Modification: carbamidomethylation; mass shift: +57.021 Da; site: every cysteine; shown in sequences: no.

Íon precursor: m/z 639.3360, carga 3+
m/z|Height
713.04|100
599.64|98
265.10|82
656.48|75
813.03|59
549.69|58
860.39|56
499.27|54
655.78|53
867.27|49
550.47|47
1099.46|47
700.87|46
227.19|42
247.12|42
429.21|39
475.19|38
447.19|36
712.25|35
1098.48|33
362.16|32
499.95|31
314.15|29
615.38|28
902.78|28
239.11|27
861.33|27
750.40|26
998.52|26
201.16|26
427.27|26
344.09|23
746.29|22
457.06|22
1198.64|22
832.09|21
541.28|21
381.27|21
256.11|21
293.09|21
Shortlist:
1. EYSIIIVTHNMQQALR (prob. 90%)
Precursor error: -6.5 ppm | Share of listed intensity explained: 40% | Organism: Bacillus subtilis | Residues the ladder does not order: E1-Y2, S3-I4, Q12-R16
Ions assigned: y5 at 615.38, y6 at 746.29, y7 at 860.39, y8^2+ at 499.27, y9 at 1098.48, y9^2+ at 549.69, y10^2+ at 599.64, y11^2+ at 655.78, y12^2+ at 712.25, b2 at 293.09, b3-H2O at 362.16, a2 at 265.10, b4-H2O or y12^3+ at 475.19, y7 M+1 at 861.33

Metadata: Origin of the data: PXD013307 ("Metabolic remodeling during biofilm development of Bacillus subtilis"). The sample comes from Bacillus subtilis subsp. subtilis NCIB 3610 = ATCC 6051 = DSM 10. Conditions of this sample: strain: NCIB 3610; material: pellicle biofilm cells; time: 32 h. Proteolytic enzyme: trypsin. How were the ions fragmented? By HCD. MS2 resolution: low (0.5 m/z tolerance).